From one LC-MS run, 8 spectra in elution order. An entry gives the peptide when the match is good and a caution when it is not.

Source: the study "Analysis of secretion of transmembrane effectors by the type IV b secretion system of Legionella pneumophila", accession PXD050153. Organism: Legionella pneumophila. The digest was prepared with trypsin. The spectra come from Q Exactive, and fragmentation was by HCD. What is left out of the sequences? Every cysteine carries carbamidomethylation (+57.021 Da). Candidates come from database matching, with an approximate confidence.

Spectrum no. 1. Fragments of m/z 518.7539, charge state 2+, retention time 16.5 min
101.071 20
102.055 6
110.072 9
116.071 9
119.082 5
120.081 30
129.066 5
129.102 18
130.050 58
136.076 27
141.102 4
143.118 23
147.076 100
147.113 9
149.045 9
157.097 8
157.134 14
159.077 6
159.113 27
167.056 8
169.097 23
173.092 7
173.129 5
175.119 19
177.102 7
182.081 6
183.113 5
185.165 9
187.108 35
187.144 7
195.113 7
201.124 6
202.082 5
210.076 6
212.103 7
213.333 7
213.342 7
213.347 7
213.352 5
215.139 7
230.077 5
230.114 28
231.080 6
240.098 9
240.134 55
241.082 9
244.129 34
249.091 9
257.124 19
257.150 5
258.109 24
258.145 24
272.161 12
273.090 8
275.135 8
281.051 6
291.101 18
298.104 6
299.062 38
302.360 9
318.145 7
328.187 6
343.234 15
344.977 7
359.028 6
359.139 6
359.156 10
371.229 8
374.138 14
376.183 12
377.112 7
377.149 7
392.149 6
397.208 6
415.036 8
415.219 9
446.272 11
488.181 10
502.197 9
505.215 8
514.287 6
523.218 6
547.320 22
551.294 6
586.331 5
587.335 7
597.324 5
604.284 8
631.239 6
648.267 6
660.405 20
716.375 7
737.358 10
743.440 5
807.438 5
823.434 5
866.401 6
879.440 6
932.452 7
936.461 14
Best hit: NDM(ox)LTTGIR - tentative
Fragment matches: {"y1": 175.119, "y4": 446.272, "y5": 547.320, "y6": 660.405, "y7": 807.438, "b2": 230.077, "b3": 377.112, "y7-CH4SO": 743.440, "a2": 202.082}

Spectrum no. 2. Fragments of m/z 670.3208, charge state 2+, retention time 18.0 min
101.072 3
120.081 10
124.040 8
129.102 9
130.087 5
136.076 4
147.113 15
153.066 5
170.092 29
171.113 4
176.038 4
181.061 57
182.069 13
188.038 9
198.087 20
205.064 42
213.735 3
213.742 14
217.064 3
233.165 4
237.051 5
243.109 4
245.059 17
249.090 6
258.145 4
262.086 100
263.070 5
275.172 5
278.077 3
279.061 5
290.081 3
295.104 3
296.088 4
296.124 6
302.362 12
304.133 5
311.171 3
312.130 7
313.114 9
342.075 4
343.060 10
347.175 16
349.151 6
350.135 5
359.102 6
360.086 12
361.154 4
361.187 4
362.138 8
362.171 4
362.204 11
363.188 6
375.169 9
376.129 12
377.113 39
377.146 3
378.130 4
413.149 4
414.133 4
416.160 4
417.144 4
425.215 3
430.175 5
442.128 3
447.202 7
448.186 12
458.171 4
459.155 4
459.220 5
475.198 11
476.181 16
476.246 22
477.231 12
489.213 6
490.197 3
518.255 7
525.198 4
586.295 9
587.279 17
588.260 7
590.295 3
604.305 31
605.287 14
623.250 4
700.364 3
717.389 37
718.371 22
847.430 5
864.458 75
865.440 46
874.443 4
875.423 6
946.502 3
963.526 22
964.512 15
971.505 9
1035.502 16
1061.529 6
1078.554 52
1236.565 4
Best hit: NM(ox)N(deam)VFIQNSQK - confident
Calculated mass: 1338.6238 Da
Fragment matches: {"y1": 147.113, "y2": 275.172, "y3": 362.204, "y4": 476.246, "y5": 604.305, "y6": 717.389, "y7": 864.458, "y8": 963.526, "y9": 1078.554, "b2": 262.086, "b3": 377.113, "b4": 476.181, "b5": 623.250, "y1-H2O": 129.102, "y1-NH3": 130.087, "y2-NH3": 258.145, "y4-NH3": 459.220, "y5-H2O": 586.295, "y5-NH3": 587.279, "y6-NH3": 700.364, "y7-NH3": 847.430, "y8-NH3": 946.502, "y9-NH3": 1061.529, "b2-CH4SO": 198.087, "b2-NH3": 245.059, "b3-CH4SO": 313.114, "b3-H2O": 359.102, "b3-NH3": 360.086, "b4-H2O": 458.171, "b4-NH3": 459.155, "a4": 448.186, "QN internal": 243.109, "M(ox)N(deam) internal": 263.070, "M(ox)N(deam)V internal": 362.138, "N(deam)VF internal": 362.171, "imm. Q": 101.072, "imm. F": 120.081}

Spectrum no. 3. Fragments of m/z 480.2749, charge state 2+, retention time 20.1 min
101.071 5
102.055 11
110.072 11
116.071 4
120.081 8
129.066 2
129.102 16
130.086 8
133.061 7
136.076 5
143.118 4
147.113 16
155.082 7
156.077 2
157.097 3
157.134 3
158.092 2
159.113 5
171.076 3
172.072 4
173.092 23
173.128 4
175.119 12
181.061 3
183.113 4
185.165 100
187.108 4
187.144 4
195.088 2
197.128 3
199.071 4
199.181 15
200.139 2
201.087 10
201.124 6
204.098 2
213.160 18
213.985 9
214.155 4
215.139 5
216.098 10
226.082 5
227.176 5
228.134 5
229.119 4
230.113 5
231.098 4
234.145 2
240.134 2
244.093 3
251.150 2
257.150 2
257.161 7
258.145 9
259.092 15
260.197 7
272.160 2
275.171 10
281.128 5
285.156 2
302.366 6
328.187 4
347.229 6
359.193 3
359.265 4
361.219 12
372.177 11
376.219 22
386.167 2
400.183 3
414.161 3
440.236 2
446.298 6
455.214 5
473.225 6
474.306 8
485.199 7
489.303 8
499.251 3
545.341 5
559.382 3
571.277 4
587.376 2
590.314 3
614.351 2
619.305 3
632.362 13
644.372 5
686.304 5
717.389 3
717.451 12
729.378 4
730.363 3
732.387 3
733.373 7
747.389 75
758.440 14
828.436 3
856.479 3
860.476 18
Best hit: VIDE(me)LTQK - fairly confident
Calculated mass: 958.5335 Da
From protein: Shikimate kinase (aroK, Q5ZX01)
Taxon: Legionella pneumophila
Fragment matches: {"y1": 147.113, "y2": 275.171, "y3": 376.219, "y4": 489.303, "y5": 632.362, "y6": 747.389, "y7": 860.476, "b2": 213.160, "b3": 328.187, "y1-H2O": 129.102, "y1-NH3": 130.086, "y2-H2O": 257.161, "y2-NH3": 258.145, "y3-NH3": 359.193, "y5-H2O": 614.351, "y6-H2O": 729.378, "y6-NH3": 730.363, "a2": 185.165, "LT-CO internal": 187.144, "LT-H2O internal": 197.128, "ID-CO internal": 201.124, "LT internal": 215.139, "ID internal": 229.119, "TQ internal": 230.113, "DE(me)-CO internal": 231.098, "E(me)L internal": 257.150, "DE(me) internal": 259.092, "IDE(me) internal": 372.177, "DE(me)LT internal": 473.225, "imm. Q": 101.071}

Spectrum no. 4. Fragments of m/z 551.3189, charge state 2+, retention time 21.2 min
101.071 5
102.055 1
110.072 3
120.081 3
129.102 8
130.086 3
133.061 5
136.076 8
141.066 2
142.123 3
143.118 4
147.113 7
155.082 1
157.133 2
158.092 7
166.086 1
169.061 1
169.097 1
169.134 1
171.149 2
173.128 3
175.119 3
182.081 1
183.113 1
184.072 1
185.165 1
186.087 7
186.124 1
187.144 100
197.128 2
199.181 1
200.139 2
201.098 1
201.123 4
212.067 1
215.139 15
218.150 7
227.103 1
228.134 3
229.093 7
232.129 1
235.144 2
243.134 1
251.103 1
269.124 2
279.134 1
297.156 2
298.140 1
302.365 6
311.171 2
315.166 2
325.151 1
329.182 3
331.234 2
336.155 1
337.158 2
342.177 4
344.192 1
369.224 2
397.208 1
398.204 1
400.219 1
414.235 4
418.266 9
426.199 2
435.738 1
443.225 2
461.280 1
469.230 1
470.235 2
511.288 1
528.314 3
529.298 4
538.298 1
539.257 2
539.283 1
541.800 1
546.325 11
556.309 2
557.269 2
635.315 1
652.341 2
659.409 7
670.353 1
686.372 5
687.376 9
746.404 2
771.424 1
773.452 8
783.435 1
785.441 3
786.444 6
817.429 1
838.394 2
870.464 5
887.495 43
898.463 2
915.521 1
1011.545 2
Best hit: TINNIQSLAK - confident
Calculated mass: 1100.6190 Da
Fragment matches: {"y1": 147.113, "y2": 218.150, "y3": 331.234, "y4": 418.266, "y5": 546.325, "y6": 659.409, "y7": 773.452, "y8": 887.495, "b2": 215.139, "b3": 329.182, "b4": 443.225, "b5": 556.309, "y1-H2O": 129.102, "y1-NH3": 130.086, "y2-H2O": 200.139, "y2-NH3": 201.123, "y5-H2O": 528.314, "y5-NH3": 529.298, "y8-NH3": 870.464, "y8-NH3++": 435.738, "b2-H2O": 197.128, "b3-H2O": 311.171, "b4-NH3": 426.199, "b5-H2O": 538.298, "b5-NH3": 539.283, "a2": 187.144, "NN-CO internal": 201.098, "IN internal": 228.134, "NN internal": 229.093, "INN internal": 342.177, "QSLA internal": 400.219, "NNIQ internal": 470.235, "imm. Q": 101.071}

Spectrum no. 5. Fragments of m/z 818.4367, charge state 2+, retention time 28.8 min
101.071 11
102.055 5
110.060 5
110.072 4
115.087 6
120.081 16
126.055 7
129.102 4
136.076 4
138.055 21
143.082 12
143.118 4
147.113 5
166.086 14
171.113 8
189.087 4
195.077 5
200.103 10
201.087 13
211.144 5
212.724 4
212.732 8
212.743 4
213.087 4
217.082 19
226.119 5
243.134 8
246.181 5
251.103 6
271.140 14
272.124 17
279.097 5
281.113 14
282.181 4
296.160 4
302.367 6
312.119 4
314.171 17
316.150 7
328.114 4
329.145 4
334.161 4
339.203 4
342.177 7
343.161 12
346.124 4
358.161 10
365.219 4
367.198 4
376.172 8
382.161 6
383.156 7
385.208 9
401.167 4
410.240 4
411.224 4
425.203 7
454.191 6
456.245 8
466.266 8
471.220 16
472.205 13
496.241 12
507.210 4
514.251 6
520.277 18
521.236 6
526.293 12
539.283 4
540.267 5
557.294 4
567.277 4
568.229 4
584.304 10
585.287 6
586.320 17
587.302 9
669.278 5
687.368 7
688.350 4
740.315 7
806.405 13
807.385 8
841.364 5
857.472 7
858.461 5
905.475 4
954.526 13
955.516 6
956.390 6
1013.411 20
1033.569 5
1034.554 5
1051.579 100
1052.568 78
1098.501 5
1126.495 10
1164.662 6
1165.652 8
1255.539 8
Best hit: AAQ(deam)AELPPGITPQDVK - fairly confident
Calculated mass: 1634.8516 Da
Fragment matches: {"y1": 147.113, "y2": 246.181, "y5": 586.320, "y6": 687.368, "y8": 857.472, "y9": 954.526, "y10": 1051.579, "y10++": 526.293, "y11": 1164.662, "b2": 143.082, "b3": 272.124, "b4": 343.161, "b5": 472.205, "b6": 585.287, "y1-H2O": 129.102, "y10-H2O": 1033.569, "y10-NH3": 1034.554, "b5-H2O": 454.191, "b6-H2O": 567.277, "a2": 115.087, "a6": 557.294, "AEL-H2O internal": 296.160, "AEL internal": 314.171, "LPPG internal": 365.219, "AQ(deam)AE internal": 401.167, "AELP internal": 411.224, "PPGIT internal": 466.266, "imm. Q": 101.071, "imm. E": 102.055}

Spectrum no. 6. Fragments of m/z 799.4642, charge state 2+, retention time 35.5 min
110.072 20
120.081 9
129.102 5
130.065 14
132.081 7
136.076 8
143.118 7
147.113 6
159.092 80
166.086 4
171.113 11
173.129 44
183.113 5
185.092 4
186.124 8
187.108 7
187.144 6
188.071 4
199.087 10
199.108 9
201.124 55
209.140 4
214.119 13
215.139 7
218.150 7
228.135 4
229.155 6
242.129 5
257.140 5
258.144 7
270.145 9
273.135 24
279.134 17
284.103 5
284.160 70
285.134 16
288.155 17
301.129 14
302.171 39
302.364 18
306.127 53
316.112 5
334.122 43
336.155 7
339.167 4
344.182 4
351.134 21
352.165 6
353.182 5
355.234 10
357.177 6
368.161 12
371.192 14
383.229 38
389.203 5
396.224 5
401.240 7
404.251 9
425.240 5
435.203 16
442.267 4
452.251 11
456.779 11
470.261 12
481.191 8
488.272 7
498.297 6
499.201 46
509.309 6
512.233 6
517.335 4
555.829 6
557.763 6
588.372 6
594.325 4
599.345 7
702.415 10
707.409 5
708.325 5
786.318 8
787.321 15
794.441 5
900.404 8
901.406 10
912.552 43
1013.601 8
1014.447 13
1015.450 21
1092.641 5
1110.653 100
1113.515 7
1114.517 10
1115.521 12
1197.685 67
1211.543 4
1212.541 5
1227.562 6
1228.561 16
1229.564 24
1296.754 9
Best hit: SLTVSPTPINALSVAK - confident
Calculated mass: 1596.9087 Da
Fragment matches: {"y1": 147.113, "y2": 218.150, "y4": 404.251, "y5": 517.335, "y6": 588.372, "y7": 702.415, "y9": 912.552, "y9++": 456.779, "y10": 1013.601, "y11": 1110.653, "y11++": 555.829, "y12": 1197.685, "y12++": 599.345, "y13": 1296.754, "b2": 201.124, "b3": 302.171, "b4": 401.240, "b5": 488.272, "y1-H2O": 129.102, "y10-H2O++": 498.297, "y11-H2O": 1092.641, "b2-H2O": 183.113, "b3-H2O": 284.160, "b4-H2O": 383.229, "b5-H2O": 470.261, "a2": 173.129, "SVA internal": 258.144, "TVS-H2O internal": 270.145, "TVS internal": 288.155, "PINA internal": 396.224, "PINAL internal": 509.309, "PTPINA internal": 594.325}

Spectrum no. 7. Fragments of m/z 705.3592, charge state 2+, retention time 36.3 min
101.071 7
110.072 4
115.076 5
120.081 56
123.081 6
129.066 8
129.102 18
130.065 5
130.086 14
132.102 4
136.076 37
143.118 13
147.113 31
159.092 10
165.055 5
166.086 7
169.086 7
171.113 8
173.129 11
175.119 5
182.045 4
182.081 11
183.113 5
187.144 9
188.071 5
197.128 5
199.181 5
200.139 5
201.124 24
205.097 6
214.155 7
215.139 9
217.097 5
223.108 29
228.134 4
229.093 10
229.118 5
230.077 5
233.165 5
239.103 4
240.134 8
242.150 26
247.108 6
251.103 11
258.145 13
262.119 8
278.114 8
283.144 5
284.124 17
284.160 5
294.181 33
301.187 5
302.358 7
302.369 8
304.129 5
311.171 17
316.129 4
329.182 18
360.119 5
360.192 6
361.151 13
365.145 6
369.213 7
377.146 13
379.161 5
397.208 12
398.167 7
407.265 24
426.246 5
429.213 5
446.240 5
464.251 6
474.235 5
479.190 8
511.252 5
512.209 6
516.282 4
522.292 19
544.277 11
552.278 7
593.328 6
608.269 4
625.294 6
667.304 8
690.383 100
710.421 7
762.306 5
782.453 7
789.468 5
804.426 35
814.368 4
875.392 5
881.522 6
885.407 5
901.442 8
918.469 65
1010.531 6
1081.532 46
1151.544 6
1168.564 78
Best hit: AGISYNNPADLFK - confident
Calculated mass: 1408.6987 Da
Fragment matches: {"y1": 147.113, "y2": 294.181, "y3": 407.265, "y4": 522.292, "y5": 593.328, "y6": 690.383, "y7": 804.426, "y8": 918.469, "y9": 1081.532, "y10": 1168.564, "b2": 129.066, "b3": 242.150, "b4": 329.182, "y1-H2O": 129.102, "y1-NH3": 130.086, "y8-NH3": 901.442, "y10-NH3": 1151.544, "b4-H2O": 311.171, "b5-H2O": 474.235, "a2": 101.071, "a3": 214.155, "a4": 301.187, "GI-CO internal": 143.118, "GI internal": 171.113, "IS-CO internal": 173.129, "IS-H2O internal": 183.113, "IS internal": 201.124, "SY-CO internal": 223.108, "NN internal": 229.093, "DL internal": 229.118, "GIS-H2O internal": 240.134, "SY internal": 251.103, "GIS internal": 258.145, "YN internal": 278.114, "PAD internal": 284.124, "SYN internal": 365.145, "PADL internal": 397.208, "NPAD internal": 398.167, "SYNN internal": 479.190, "PADLF internal": 544.277, "imm. F": 120.081, "imm. Y": 136.076}

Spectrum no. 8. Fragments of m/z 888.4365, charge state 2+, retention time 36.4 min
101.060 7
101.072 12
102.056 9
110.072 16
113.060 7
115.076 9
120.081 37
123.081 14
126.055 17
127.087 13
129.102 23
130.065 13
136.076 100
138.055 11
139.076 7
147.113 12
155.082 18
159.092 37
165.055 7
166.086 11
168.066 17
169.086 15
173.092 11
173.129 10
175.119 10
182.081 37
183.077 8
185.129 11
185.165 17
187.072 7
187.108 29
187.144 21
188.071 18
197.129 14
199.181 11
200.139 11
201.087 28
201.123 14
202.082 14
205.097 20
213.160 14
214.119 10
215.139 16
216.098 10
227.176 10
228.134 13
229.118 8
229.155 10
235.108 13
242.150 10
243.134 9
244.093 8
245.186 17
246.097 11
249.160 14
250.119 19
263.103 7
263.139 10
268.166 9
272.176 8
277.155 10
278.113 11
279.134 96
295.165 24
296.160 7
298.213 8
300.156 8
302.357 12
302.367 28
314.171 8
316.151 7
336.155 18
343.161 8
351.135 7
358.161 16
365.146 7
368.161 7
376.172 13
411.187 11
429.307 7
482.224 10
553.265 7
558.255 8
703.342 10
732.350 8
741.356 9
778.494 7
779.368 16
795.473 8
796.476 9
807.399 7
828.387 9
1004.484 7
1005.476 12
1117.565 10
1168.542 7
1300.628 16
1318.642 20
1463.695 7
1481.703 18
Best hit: EAIDAAAHPQLSNYLY - confident
Calculated mass: 1774.8526 Da
Fragment matches: {"y1": 182.081, "y2": 295.165, "b2": 201.087, "b3": 314.171, "b8": 779.368, "b10": 1004.484, "b11": 1117.565, "b13": 1318.642, "b14": 1481.703, "b14++": 741.356, "y2-H2O": 277.155, "b2-H2O": 183.077, "b3-H2O": 296.160, "b4-H2O": 411.187, "b5-H2O": 482.224, "b6-H2O": 553.265, "b13-H2O": 1300.628, "b14-H2O": 1463.695, "b14-H2O++": 732.350, "a1": 102.056, "a2": 173.092, "AAA internal": 214.119, "AID internal": 300.156, "SNY internal": 365.146, "PQLSNY internal": 703.342, "imm. Q": 101.072, "imm. H": 110.072, "imm. Y": 136.076}